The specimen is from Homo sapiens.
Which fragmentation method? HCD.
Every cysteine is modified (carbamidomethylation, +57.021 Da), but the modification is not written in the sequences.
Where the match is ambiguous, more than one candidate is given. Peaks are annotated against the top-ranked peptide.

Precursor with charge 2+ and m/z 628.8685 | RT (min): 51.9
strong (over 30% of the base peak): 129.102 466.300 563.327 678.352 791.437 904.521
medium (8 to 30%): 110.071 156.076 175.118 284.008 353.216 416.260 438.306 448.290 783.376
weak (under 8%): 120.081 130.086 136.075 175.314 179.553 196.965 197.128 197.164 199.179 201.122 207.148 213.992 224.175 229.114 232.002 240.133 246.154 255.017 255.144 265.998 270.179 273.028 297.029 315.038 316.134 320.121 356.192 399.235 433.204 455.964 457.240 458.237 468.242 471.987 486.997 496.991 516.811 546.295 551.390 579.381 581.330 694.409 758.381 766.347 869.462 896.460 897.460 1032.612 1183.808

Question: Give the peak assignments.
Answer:
175.118	y1 +R
246.154	y2 +A
416.260	y4 +GL
563.327	y5 +F
678.352	y6 +D
791.437	y7 +I
904.521	y8 +I
1032.612	y9 +K
516.811	y9²⁺
353.216	b3 +[Gln->pyro-Glu]-QIK
466.300	b4 +I
579.381	b5 +I
694.409	b6 +D
399.235	y4-NH3
546.295	y5-NH3
448.290	b4-H2O
197.128	a2
438.306	a4
551.390	a5
320.121	DFG internal
433.204	IDFG internal
120.081	imm. F

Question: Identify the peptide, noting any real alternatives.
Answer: [Gln->pyro-Glu]-QIKIIDFGLAR (confident)